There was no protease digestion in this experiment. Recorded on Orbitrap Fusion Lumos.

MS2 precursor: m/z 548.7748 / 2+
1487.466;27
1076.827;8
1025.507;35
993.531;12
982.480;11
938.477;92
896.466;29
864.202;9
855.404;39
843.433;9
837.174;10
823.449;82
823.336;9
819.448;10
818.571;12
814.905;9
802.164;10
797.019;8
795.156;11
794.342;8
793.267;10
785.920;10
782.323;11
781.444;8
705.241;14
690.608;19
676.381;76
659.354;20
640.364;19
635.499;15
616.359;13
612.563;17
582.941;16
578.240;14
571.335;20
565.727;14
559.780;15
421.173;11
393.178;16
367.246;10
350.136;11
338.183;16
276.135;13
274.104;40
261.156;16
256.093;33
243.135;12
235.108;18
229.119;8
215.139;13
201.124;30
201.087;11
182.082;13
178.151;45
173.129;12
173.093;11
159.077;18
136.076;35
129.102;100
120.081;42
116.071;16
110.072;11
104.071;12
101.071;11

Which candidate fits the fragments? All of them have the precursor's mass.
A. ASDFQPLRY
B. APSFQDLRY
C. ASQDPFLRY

The answer is A.

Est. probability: 99%
Peak labels:
* 938.477 = y7+
* 823.449 = y6+
* 676.381 = y5+
* 120.081 = imm(F)
* 274.104 = b3+
* 1025.507 = y8+
* 136.076 = imm(Y)
* 256.093 = b3-H2O+
* 659.354 = y5-NH3+
* 159.077 = b2+
* 393.178 = a4+
* 338.183 = y2+
* 182.082 = y1+
* 421.173 = b4+
* 101.071 = imm(Q)
* 350.136 = SDF internal
* 367.246 = PLR internal